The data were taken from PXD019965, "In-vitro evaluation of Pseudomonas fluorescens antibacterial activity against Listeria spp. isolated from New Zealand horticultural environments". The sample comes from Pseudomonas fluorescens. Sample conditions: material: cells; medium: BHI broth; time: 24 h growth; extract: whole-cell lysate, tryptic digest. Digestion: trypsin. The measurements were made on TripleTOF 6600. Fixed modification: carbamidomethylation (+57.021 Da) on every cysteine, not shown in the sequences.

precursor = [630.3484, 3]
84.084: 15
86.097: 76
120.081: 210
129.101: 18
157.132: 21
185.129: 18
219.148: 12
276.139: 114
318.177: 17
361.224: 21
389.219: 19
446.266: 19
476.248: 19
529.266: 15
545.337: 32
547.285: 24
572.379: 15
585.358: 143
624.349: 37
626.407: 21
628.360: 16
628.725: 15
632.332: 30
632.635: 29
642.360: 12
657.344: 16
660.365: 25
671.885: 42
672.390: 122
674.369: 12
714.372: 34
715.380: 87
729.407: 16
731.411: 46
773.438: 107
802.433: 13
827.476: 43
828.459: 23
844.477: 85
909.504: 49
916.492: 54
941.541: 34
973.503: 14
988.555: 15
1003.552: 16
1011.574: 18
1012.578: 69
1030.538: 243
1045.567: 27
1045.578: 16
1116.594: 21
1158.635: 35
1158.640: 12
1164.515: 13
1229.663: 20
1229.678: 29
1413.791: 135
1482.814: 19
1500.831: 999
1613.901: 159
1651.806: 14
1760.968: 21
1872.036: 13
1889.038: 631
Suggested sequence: AGFLSALAKGEATSPLIDK (very low); else AGFLSALAKGEATSPLLDK (very low); else AGFLSAIAKGEATSPLIDK (very low)
Mass alone cannot separate the I and L versions.
Peak labels under the best match: {"585.358": "y5", "672.390": "y6 +S", "773.438": "y7 +T", "844.477": "y8 +A", "973.503": "y9 +E", "1030.538": "y10 +G", "1158.635": "y11 +K", "1229.678": "y12 +A", "671.885": "y13^2 +L", "1413.791": "y14 +A", "1500.831": "y15 +S", "1613.901": "y16 +L", "1760.968": "y17 +F", "909.504": "y18^2 +G", "276.139": "b3 +AGF", "389.219": "b4 +L", "476.248": "b5 +S", "547.285": "b6 +A", "660.365": "b7 +L", "731.411": "b8 +A", "1045.567": "b11 +KGE", "1116.594": "b12 +A", "129.101": "y1-H2O", "1482.814": "y15-H2O", "529.266": "b6-H2O", "642.360": "b7-H2O", "361.224": "a4", "624.349": "parent-H2O^3", "1889.038": "parent", "157.132": "AL-CO internal", "185.129": "AL internal", "86.097": "imm L/I", "120.081": "imm F"}